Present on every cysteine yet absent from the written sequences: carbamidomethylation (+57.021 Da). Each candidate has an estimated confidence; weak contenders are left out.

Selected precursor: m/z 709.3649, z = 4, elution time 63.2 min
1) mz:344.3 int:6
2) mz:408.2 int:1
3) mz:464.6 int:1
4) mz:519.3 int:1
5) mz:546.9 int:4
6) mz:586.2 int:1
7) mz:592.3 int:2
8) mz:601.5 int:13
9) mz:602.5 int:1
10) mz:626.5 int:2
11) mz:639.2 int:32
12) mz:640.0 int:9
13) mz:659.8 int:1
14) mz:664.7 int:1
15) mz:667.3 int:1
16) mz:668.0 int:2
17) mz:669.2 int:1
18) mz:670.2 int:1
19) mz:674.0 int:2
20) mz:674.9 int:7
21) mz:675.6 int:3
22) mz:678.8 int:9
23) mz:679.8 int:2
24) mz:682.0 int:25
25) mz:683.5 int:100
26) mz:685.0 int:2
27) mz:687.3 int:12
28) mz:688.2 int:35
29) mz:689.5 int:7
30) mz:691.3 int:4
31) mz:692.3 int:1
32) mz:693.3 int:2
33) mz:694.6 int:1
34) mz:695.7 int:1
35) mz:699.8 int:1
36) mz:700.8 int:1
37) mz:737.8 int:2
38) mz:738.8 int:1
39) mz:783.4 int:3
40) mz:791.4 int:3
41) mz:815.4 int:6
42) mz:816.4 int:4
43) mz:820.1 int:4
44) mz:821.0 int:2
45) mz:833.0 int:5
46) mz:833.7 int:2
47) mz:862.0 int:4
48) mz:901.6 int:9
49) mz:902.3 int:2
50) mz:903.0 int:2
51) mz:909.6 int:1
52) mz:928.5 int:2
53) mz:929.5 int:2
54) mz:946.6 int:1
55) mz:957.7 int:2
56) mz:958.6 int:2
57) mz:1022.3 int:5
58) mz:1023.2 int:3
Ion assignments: nothing assigned
Sequences that fit: none found
Neutral mass: 2833.430 Da

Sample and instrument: Digestion enzyme: trypsin. Fragmented using CID. Expect fragment mass errors of up to 0.5 m/z.